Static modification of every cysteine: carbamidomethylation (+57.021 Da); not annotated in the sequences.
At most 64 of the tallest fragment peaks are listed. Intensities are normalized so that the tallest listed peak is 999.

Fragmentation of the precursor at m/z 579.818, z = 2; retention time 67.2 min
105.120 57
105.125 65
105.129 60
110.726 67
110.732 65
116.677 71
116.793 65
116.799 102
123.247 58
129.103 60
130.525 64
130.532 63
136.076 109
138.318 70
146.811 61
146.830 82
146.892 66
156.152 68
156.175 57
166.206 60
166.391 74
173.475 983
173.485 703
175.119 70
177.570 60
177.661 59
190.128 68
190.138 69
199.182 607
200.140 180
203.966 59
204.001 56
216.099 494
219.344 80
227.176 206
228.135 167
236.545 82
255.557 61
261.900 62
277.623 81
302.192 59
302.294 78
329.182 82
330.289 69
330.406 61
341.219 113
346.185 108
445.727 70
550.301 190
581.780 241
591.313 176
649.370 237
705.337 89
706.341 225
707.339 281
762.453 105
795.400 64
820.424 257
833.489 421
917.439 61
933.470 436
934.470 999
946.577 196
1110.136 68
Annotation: 175.12 [y1] | 346.19 [y3] | 705.34 [y6] | 227.18 [b2] | 341.22 [b3] | 199.18 [a2]
Rank 1: LINLDMIGNR (highly likely)
Modifications: none
Molecular formula: C49H87N15O15S
Intensity explained: 12%
Bond coverage: 5 of 9
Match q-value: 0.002
Source protein: LUD domain-containing protein (DVU_2138, Q72A59)
Location: 117-126
Protein's organism: Nitratidesulfovibrio vulgaris
Order not fixed by the main ion series: D5-I7, G8-N9

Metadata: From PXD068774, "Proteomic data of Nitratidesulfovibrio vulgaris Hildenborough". The biological material was derived from Nitratidesulfovibrio vulgaris str. Hildenborough. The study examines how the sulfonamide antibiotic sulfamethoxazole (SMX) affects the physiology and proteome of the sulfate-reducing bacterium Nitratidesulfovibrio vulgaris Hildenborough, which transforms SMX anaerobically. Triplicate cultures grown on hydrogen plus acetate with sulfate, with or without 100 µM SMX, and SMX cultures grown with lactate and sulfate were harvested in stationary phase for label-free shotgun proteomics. Digested with trypsin. Spectra from Orbitrap Fusion, fragmentation method HCD.